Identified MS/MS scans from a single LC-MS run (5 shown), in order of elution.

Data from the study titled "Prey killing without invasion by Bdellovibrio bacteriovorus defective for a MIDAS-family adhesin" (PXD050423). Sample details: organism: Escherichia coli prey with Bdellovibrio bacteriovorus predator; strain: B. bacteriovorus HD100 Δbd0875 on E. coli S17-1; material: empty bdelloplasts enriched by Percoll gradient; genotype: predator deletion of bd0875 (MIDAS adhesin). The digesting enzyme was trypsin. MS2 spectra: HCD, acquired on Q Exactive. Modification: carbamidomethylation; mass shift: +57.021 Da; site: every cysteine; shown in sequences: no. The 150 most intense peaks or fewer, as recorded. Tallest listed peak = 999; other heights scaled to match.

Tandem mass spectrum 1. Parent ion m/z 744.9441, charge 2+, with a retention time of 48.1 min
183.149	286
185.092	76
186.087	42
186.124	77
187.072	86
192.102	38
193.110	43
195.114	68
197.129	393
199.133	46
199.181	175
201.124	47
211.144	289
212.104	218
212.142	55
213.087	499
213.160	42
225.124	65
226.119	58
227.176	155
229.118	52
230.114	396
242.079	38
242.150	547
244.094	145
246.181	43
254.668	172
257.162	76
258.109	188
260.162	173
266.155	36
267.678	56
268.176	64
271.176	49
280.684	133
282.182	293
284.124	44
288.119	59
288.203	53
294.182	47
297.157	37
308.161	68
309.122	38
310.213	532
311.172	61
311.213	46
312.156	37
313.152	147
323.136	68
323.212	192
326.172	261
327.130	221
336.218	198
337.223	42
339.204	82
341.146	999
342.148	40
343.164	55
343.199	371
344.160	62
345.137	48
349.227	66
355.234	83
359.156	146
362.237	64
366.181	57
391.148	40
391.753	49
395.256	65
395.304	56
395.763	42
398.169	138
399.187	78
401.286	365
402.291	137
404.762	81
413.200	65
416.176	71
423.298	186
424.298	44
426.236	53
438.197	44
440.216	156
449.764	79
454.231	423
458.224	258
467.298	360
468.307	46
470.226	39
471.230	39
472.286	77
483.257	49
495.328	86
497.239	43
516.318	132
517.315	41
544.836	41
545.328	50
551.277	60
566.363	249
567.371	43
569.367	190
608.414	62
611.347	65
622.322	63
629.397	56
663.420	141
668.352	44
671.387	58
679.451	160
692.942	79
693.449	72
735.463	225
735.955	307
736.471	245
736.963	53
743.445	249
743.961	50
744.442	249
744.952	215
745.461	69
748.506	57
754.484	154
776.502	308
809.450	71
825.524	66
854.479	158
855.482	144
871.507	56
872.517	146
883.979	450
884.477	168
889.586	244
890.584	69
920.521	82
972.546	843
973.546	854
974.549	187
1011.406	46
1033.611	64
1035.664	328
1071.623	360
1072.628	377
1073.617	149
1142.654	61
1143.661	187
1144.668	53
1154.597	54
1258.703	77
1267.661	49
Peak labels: y2 260.16, y5 569.37, y7 754.48, y8 825.52, y10 1035.66, b2 211.14, b3 326.17, b4 454.23, b9 920.52, y2-H2O 242.15, y3-H2O 355.23, b3-H2O 308.16, a2 183.15, a4 426.24
First choice: LPDQPLAGKPVLIQ
Confidence: 90%

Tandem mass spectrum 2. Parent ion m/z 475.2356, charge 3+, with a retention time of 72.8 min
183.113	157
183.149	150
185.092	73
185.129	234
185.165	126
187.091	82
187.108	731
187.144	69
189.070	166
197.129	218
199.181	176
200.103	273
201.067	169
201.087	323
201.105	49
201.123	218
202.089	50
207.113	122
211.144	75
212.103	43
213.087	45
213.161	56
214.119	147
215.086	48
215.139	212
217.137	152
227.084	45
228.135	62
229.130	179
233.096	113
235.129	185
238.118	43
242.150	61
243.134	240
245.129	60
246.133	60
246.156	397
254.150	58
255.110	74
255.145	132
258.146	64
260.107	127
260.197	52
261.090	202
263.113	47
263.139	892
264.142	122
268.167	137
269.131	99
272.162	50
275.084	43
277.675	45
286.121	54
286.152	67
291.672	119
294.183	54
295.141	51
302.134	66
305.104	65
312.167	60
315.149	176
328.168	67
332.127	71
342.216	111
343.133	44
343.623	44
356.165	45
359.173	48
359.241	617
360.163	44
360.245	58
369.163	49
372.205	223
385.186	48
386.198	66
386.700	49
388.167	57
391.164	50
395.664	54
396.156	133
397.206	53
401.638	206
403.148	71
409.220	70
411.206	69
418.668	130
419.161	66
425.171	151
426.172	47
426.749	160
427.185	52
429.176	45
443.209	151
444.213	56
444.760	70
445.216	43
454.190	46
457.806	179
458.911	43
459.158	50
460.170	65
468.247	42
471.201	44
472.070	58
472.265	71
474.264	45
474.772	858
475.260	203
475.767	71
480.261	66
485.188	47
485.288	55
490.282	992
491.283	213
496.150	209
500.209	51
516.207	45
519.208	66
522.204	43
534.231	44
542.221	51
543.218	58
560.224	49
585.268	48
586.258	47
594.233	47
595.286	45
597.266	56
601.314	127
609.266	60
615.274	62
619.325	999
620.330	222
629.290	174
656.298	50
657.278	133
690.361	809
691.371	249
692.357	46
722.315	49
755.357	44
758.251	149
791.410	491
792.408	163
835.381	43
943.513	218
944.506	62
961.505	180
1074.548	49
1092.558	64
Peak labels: y2 246.16, y3 359.24, y4 490.28, y5 619.33, y6 690.36, y7 791.41, y9 961.51, y10 1092.56, b3 200.10, b6 519.21, y2-NH3 229.13, y3-NH3 342.22, y5-H2O 601.31, y9-H2O 943.51, y10-H2O 1074.55, internal-GLT-H2O 254.15, internal-AGM 260.11, internal-GLT 272.16, internal-TAE 302.13, internal-AEM 332.13, internal-AEML 445.22, b3 iso1 201.11, y3 iso1 360.25, y4 iso1 491.28, y5 iso1 620.33, y6 iso1 691.37, y7 iso1 792.41
First choice: AAGMMGLTAEMLAR isolated at M+1
Confidence: 99%

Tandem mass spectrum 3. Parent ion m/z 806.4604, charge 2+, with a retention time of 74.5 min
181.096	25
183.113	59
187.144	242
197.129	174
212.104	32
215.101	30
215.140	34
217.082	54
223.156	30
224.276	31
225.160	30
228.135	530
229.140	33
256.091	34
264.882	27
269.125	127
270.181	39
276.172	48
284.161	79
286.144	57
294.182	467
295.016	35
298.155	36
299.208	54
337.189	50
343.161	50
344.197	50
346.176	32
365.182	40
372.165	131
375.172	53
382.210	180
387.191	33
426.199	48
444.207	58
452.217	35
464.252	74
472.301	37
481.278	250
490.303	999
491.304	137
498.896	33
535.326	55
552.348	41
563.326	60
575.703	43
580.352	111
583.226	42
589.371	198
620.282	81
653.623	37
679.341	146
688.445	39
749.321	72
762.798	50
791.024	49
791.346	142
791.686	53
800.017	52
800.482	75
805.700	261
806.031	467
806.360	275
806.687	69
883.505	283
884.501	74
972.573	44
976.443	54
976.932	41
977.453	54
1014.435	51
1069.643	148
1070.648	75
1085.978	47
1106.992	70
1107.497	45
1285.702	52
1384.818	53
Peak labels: y2 294.18, y4 490.30, y5 589.37, y6 688.45, y10 1069.64, y10++ 535.33, b3 228.14, y2-H2O 276.17, internal-PNG 269.13, internal-VAV 270.18, internal-PVF 344.20, internal-PNGL 382.21, internal-AVDT 387.19, internal-PNGLV 481.28, b3 iso1 229.14, y4 iso1 491.30, y10 iso1 1070.65
First choice: GVAVDTPNGLVVPVFK
Confidence: 99%

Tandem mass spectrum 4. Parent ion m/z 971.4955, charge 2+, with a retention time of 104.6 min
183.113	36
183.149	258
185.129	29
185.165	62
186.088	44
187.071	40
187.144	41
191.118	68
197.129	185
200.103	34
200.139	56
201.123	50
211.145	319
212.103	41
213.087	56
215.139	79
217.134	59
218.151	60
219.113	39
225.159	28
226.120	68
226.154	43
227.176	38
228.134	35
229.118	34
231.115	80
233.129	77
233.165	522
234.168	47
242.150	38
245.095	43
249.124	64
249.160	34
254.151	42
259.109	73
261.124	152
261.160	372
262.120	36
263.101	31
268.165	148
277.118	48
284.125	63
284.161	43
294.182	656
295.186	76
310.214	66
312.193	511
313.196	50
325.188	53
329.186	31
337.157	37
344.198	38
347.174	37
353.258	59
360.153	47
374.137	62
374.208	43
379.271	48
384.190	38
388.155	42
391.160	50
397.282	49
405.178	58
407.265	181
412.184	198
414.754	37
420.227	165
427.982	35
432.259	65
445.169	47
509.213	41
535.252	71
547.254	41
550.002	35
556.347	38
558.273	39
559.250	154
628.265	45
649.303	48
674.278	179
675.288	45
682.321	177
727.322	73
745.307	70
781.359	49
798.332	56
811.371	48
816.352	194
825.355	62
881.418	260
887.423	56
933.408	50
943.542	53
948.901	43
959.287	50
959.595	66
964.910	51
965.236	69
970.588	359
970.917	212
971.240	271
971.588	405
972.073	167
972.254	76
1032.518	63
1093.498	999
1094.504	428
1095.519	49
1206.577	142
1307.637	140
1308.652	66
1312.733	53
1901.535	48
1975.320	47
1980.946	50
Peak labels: y4 420.23, y5 535.25, y6 682.32, y8 881.42, y10 1093.50, y10++ 547.25, y11 1206.58, y12 1307.64, b2 261.16, y2-NH3 261.12, a2 233.17, internal-PDA 284.13, internal-PLT-H2O 294.18, internal-PLT 312.19, internal-LYP 374.21, internal-QFD 391.16, internal-FDAA 405.18, internal-PDAQ 412.18, internal-PDAQF 559.25, internal-PDAQFD 674.28, a2 iso1 234.17, internal-PLT-H2O iso1 295.19, internal-PLT iso1 313.20, internal-PDAQFD iso1 675.29, y10 iso1 1094.50
First choice: FLYPLTIPDAQFDAAMK isolated at M+1
Confidence: 90%
Lower-ranked matches: FLYPLTIPDAQFDAMAK isolated at M+1, probability 10%
The peaks leave doubt about the order of one residue pair.

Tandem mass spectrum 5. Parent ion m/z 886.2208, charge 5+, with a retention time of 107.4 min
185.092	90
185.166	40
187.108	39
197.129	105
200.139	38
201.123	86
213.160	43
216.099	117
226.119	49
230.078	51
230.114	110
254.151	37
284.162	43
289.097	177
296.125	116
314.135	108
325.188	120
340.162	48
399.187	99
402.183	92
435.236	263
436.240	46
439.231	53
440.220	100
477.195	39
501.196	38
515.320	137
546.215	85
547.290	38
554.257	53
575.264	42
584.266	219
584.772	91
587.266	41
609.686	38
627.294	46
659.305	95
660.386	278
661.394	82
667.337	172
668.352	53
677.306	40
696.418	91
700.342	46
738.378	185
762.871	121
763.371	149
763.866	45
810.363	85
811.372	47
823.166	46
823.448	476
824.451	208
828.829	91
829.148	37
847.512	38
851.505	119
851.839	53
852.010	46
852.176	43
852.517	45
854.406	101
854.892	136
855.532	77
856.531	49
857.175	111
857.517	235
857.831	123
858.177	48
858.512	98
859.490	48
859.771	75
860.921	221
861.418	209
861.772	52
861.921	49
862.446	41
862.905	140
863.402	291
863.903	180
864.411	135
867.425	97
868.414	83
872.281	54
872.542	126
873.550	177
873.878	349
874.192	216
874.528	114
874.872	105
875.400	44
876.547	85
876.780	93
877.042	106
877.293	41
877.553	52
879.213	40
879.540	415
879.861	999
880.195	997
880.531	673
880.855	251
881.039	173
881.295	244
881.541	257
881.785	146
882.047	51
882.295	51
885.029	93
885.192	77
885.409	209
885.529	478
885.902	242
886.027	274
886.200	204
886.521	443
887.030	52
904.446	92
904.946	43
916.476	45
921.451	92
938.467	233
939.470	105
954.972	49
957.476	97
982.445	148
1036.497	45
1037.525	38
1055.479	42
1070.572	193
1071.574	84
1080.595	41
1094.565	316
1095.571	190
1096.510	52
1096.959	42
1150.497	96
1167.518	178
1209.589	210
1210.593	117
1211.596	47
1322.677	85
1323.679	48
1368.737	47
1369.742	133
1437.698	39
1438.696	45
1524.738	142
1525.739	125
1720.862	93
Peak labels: y3 435.24, y5 660.39, y6 823.45, y7 938.47, y9 1094.57, y10 1209.59, y11 1322.68, y12 1437.70, y13 1524.74, y13++ 762.87, y15 1720.86, y15++ 860.92, y16++ 904.45, y17++ 954.97, y18++ 1036.50, b3 340.16, b4 439.23, b5 554.26, b6 667.34, b7 738.38, b8 867.43, b9 982.45, b11 1167.52, y7-NH3 921.45, b11-NH3 1150.50, internal-SPV 284.16, internal-PSE-H2O 296.13, internal-PSE 314.14, internal-PQV 325.19, internal-PVSD 399.19, internal-PSEY 477.20, internal-PVSDLD 627.29, y3 iso1 436.24, y5 iso1 661.39, y13++ iso1 763.37, y13++ iso2 763.87, y6 iso1 824.45, y15++ iso1 861.42, y15++ iso2 861.92, y16++ iso1 904.95, y7 iso1 939.47, y9 iso1 1095.57, y10 iso1 1210.59, y10 iso2 1211.60, y11 iso1 1323.68, y12 iso1 1438.70, y13 iso1 1525.74
First choice: NPQVDIAEDNAFFPSEYSLSQYTSPVSDLDGVDYPKPYR isolated at M+3
Confidence: 98%